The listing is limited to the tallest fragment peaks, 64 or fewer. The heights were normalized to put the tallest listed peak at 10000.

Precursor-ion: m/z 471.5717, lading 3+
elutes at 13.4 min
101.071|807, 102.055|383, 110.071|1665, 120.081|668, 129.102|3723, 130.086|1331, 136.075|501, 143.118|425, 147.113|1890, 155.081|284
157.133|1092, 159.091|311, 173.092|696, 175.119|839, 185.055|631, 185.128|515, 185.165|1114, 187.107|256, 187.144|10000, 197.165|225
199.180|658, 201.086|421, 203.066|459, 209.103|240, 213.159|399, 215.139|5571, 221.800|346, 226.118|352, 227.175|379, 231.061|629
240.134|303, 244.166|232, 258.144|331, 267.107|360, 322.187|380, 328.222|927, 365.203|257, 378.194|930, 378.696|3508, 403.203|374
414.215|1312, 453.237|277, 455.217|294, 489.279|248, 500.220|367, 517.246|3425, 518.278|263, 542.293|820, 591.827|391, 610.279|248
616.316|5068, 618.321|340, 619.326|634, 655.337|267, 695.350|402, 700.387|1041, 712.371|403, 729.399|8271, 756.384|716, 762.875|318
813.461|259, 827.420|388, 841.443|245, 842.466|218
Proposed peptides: {"DDVGK(cam)SVHELEK": "25%", "DDVGKSVH(cam)ELEK": "15%"}
Precursor neutral mass: 1411.693 Da
Peak assignments for the first candidate: immonium E (102.06), immonium H (110.07), y1-H2O (129.10), y1-NH3 (130.09), y1 (147.11), a2 (203.07), b2 (231.06), y2-H2O (258.14), y4 (518.28), y9++ (542.29), y10++ (591.83), y5 (655.34), y7 (841.44)

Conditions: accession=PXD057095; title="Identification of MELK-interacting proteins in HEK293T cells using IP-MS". Taxon: Homo sapiens. Sample details: strain: HEK293T; material: cell lysate; extract: anti-FLAG immunoprecipitate, 3×FLAG peptide eluate; time: 48 h after transfection. For digestion, trypsin was used. The mass spectrometer used was Q Exactive HF, with HCD as the fragmentation method.